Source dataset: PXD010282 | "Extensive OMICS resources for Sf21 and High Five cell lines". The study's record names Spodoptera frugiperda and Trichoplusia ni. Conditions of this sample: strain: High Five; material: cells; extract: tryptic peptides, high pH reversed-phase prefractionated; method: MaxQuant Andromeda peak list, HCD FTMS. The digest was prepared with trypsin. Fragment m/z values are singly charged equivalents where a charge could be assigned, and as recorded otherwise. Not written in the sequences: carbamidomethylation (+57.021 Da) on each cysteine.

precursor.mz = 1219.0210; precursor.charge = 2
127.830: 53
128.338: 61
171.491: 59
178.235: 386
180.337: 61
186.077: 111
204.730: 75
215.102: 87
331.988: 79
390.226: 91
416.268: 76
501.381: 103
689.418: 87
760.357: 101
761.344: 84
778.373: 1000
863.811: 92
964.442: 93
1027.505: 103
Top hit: VDAAEDSSSFSYDVADPNTGDFK
Est. probability: 60%
Runners-up: other, 40%
Ions assigned: [(215.10, "b2"), (760.36, "y7-H2O"), (761.34, "y7-NH3"), (778.37, "y7"), (964.44, "y9")]